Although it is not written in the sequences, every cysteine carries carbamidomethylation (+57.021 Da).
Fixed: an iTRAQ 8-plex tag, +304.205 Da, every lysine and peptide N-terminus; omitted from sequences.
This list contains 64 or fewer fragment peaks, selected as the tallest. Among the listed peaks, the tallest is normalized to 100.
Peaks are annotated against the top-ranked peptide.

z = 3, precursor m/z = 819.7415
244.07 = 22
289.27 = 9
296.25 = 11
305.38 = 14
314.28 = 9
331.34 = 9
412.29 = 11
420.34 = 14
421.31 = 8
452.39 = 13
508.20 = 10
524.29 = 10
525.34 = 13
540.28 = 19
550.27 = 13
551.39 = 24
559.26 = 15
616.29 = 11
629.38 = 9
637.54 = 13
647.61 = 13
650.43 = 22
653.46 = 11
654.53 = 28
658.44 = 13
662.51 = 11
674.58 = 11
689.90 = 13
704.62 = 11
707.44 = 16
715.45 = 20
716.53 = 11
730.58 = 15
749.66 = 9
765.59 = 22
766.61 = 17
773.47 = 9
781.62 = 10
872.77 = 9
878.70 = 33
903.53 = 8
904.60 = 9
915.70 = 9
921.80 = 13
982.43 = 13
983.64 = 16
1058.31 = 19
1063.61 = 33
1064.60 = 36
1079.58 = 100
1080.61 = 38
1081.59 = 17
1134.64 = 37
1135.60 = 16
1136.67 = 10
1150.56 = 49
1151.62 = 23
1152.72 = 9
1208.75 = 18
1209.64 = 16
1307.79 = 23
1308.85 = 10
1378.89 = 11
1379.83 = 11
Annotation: b1 452.39, y4 524.29, y9++ 540.28, b2 551.39, b3 650.43, y5 653.46, b9++ 654.53, b4 765.59, b5 878.70, y16++ 904.60, y8 982.43, y9 1079.58, y10 1150.56, y10 13C 1151.62, b8 1208.75, b8 13C 1209.64, b9 1307.79, b9 13C 1308.85, b10 1378.89, b10 13C 1379.83
Call: FVVDLSDQVAPTDIEEGM[+31.9898]R, probability 80%; else something else, probability 20%

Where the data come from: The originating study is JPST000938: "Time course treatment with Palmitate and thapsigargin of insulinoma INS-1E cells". Species: Rattus rattus. Conditions of this sample: material: INS-1E insulinoma cells; strain: INS-1E. enzyme=trypsin. The spectra come from LTQ Orbitrap Velos, and fragmentation was by CID. Fragment tolerance: 0.5 m/z.